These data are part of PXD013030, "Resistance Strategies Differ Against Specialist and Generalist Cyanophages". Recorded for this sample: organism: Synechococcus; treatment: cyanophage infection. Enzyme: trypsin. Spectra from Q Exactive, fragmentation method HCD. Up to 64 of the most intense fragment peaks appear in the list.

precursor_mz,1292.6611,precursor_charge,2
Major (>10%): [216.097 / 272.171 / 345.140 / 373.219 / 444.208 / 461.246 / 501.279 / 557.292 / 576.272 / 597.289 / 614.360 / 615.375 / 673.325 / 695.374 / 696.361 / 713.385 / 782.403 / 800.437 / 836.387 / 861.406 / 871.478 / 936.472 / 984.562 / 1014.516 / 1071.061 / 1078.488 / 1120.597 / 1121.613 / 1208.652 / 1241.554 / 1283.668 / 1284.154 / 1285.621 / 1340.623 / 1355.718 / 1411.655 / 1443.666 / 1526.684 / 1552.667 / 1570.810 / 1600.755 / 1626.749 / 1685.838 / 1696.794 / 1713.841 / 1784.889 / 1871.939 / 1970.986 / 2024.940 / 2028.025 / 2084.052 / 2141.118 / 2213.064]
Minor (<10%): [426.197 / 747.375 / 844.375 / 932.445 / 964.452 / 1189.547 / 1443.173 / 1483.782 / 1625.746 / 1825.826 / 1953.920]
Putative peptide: NTEVLGVSVDSQFSHLAWIQTPR [0.99]
Mods: none; Precursor mass error: -0.2 ppm; Share of listed intensity explained: 65%; Cleavages seen: 18 of 22; Observed mass: 2583.308 Da; Order not fixed by the main ion series: N1-T2, G6-V7, S8-V9, P22-R23
Peak annotations:
* 1871.939 = y16+
* 1284.154 = precursor-NH3++
* 800.437 = y6+
* 871.478 = y7+
* 444.208 = b4+
* 1570.810 = y13+
* 1685.838 = y14+
* 501.279 = y4+
* 614.360 = y5+
* 2028.025 = y18+
* 1784.889 = b17+
* 272.171 = y2+
* 1014.516 = b10+
* 713.385 = b7+
* 1121.613 = y9+
* 1283.668 = precursor-H2O++
* 216.097 = b2+
* 345.140 = b3+
* 984.562 = y8+
* 1208.652 = y10+
* 373.219 = y3+
* 1355.718 = y11+
* 1071.061 = y19++
* 1713.841 = b16+
* 936.472 = y16++
* 696.361 = b7-NH3+
* 2141.118 = y19+
* 557.292 = b5+
* 1120.597 = y20++
* 597.289 = b6-NH3+
* 695.374 = b7-H2O+
* 2084.052 = b19+
* 782.403 = b8-H2O+
* 1600.755 = b15+
* 1483.782 = y12+
* 426.197 = b4-H2O+
* 1953.920 = b18-NH3+